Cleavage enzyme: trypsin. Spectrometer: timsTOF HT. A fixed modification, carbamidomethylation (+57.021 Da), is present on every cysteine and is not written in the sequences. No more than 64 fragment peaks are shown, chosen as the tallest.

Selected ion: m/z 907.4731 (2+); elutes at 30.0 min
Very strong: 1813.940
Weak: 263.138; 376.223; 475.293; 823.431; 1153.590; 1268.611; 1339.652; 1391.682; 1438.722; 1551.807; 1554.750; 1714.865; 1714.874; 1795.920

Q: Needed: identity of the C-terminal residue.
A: The residue is lysine (K).

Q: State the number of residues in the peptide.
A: It contains 16 residues.

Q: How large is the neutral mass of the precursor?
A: (m/z − 1.00728) × 2 = 1812.932 Da.

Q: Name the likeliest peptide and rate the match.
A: VYIVADSDKTNANYIK
Est. probability: 99%

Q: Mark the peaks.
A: 263.14 (b(2)), 376.22 (b(3)), 475.29 (b(4)), 823.43 (y(7)), 1153.59 (y(10)), 1268.61 (y(11)), 1339.65 (y(12)), 1391.68 (b(13)), 1438.72 (y(13)), 1551.81 (y(14)), 1554.75 (b(14)), 1714.87 (y(15)), 1813.94 (precursor)

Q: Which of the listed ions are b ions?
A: b2, b3, b4, b13 and b14.

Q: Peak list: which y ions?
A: y7, y10, y11, y12, y13, y14 and y15.